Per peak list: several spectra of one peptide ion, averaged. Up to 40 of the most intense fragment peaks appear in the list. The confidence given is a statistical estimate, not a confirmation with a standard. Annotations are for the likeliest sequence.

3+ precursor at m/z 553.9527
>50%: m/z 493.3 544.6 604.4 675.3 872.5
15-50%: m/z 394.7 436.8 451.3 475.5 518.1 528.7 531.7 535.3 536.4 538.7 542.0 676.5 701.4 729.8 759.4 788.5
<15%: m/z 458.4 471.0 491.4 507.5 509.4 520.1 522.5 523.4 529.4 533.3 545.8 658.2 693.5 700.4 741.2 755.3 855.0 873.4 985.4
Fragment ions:
y5	604.4
y6	675.3
y7	788.5
y7(2+)	394.7
y8(2+)	451.3
y13(2+)	729.8
b7	759.4
b8	872.5
b8(2+)	436.8
b9(2+)	493.3
b10(2+)	528.7
b12(2+)	658.2
b13(2+)	693.5
b8 isotope	873.4
Possible peptides:
1) SDIDQSIILAEEAQK (near certain)
PTMs: none
Molecular formula: C70H118N18O28
Theoretical neutral mass: 1658.8363 Da
Share of listed intensity explained: 49%
Source protein: Putative aldehyde dehydrogenase-like protein C21C3 (SPBC21C3.15c, Q9P7K9)

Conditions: The sample comes from Schizosaccharomyces pombe. Tandem mass spectra were obtained by CID. Fragment m/z values are accurate only to about 0.5.